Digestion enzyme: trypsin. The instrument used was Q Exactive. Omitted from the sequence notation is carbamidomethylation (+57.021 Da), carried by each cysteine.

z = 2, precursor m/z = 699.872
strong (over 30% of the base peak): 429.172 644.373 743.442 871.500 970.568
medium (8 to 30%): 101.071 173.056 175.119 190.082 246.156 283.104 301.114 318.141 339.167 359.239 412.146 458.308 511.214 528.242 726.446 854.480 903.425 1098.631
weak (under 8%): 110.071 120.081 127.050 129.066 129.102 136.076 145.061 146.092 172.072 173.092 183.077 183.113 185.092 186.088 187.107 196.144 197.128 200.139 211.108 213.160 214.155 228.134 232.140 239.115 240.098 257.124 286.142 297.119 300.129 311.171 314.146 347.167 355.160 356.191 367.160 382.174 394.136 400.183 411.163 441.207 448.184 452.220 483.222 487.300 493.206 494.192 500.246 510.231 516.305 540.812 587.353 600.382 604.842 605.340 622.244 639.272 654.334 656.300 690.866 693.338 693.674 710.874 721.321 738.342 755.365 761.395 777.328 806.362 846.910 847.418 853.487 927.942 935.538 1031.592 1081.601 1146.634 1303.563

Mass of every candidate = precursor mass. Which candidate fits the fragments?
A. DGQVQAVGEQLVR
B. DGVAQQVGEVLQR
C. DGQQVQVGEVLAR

Candidate C. How many b and y ions match? 9 for A, 4 for B and 16 for C.

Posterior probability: 99%
Annotation:
175.12 → y1
246.16 → y2
359.24 → y3
458.31 → y4
587.35 → y5
644.37 → y6
743.44 → y7
871.50 → y8
970.57 → y9
1098.63 → y10
173.06 → b2
301.11 → b3
429.17 → b4
528.24 → b5
656.30 → b6
755.37 → b7
853.49 → y8-H2O
854.48 → y8-NH3
1081.60 → y10-NH3
540.81 → y10-H2O²⁺
604.84 → y11-H2O²⁺
283.10 → b3-H2O
411.16 → b4-H2O
412.15 → b4-NH3
510.23 → b5-H2O
511.21 → b5-NH3
639.27 → b6-NH3
738.34 → b7-NH3
145.06 → a2
500.25 → a5
690.87 → parent-H2O²⁺
186.09 → int GQ
200.14 → int QV-CO
213.16 → int VL
228.13 → int QV
257.12 → int QQ
286.14 → int VGE
314.15 → int GQQ
356.19 → int QQV
101.07 → Q immonium
605.34 → y11-H2O²⁺ 13C